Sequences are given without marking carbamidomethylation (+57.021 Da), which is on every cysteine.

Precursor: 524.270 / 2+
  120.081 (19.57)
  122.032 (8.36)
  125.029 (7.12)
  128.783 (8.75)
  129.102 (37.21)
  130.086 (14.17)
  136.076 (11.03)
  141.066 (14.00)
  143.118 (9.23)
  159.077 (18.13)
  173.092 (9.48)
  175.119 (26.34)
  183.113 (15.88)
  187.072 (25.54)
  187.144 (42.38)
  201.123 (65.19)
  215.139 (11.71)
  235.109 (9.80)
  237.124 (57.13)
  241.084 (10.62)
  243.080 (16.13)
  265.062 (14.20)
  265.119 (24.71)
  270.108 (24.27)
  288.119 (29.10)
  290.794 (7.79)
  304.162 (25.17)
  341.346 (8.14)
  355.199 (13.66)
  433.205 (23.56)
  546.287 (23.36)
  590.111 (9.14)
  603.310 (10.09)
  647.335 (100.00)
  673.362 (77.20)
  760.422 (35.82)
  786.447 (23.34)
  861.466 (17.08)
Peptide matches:
1. ADTLTLEER 0.99
Modified residues: none | Formula: C43H74N12O18 | Protein match: Septin-9 (SEPTIN9, Q9UHD8) | Protein positions: 446-454 | Organism: Homo sapiens | Order taken from the database: A1-D2
Peak identities: 175.119 [y1], 304.162 [y2], 433.205 [y3], 546.287 [y4], 647.335 [y5], 760.422 [y6], 861.466 [y7], 187.072 [b2], 288.119 [b3], 270.108 [b3-18], 159.077 [a2]

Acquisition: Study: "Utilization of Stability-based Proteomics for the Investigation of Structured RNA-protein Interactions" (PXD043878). The sample originates from Homo sapiens. Protease used: trypsin. MS/MS on Orbitrap Exploris 480, fragmentation by HCD.